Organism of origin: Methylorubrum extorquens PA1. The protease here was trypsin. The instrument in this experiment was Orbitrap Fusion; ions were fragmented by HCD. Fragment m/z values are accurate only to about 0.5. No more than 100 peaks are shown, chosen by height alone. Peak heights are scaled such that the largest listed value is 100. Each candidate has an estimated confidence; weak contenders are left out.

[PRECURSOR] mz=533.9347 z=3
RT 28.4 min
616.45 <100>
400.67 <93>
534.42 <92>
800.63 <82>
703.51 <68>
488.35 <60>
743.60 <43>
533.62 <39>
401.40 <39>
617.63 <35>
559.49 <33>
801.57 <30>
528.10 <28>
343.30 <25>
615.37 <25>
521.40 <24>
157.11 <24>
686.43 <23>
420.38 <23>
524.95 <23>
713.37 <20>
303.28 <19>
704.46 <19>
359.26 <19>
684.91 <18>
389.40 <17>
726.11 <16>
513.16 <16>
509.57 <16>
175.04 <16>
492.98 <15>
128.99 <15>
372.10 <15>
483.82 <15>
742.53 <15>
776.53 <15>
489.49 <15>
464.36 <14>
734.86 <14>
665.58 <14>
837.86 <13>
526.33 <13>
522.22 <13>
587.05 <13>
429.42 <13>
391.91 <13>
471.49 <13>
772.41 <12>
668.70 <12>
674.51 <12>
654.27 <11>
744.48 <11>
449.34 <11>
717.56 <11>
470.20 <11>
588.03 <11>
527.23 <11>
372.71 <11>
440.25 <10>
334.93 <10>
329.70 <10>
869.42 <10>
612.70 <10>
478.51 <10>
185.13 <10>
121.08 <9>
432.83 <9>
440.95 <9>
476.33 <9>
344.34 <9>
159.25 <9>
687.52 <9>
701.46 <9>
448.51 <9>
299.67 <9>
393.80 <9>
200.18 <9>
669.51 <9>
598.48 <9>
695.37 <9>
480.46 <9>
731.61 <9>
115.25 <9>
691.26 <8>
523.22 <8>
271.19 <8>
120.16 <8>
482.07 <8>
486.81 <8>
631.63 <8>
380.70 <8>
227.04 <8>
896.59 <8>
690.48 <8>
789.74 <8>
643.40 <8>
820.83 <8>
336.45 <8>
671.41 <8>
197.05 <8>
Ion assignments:
175.04  y1 +R
359.26  y3 +AL
488.35  y4 +E
559.49  y5 +A
616.45  y6 +G
703.51  y7 +S
429.42  y9²⁺ +GP
389.40  b3 +MTR
615.37  b5 +PE
686.43  b6 +A
743.60  b7 +G
492.98  b10²⁺ +GPS
521.40  b11²⁺ +G
896.59  y10-H2O
400.67  b8²⁺ or y8²⁺
800.63  y8 or b8
489.49  y4 13C
617.63  y6 13C
687.52  b6 13C
704.46  y7 13C
744.48  b7 13C
Rank 1: MTRPEAGGPSGAEALR (prob. 0.99)
Mods: none | Elemental formula: C65H110N22O23S | Backbone bonds with an ion: 10 of 15 | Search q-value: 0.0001 | Stretches of unproven order: M1-R3, P4-E5, G8-P9, A14-L15